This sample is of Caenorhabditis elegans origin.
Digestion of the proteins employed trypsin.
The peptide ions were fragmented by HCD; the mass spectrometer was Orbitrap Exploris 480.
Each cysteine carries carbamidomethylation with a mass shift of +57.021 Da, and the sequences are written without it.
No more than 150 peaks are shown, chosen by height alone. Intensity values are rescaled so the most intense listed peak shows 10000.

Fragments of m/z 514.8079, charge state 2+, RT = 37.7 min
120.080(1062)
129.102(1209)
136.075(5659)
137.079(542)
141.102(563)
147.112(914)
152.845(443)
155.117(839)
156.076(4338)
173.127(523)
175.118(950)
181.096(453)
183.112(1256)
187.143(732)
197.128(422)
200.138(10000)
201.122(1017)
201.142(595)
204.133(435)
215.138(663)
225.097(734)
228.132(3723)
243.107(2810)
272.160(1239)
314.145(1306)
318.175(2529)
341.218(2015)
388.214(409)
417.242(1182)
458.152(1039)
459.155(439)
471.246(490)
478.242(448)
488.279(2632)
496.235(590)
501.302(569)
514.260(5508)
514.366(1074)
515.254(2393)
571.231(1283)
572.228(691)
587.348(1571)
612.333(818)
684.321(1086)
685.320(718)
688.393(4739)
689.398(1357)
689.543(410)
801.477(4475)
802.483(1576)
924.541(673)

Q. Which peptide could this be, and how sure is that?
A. NLLTVAVNGK
How sure: almost certain, 99%

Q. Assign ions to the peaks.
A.
129.102	y(1)-H2O
147.112	y(1)
173.127	internal TV-CO
183.112	internal TV-H2O
187.143	internal LT-CO
197.128	internal LT-H2O
200.138	a(2)
201.122	internal TV
201.142	a(2) 13C
204.133	y(2)
215.138	internal LT
228.132	b(2)
272.160	internal TVA
318.175	y(3)
341.218	b(3)
417.242	y(4)
488.279	y(5)
587.348	y(6)
688.393	y(7)
689.398	y(7) 13C
801.477	y(8)
802.483	y(8) 13C

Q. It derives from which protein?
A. Laminin-like protein epi-1 (epi-1, Q21313), residues 3582 to 3591; it is shared, with other genes numbering 1.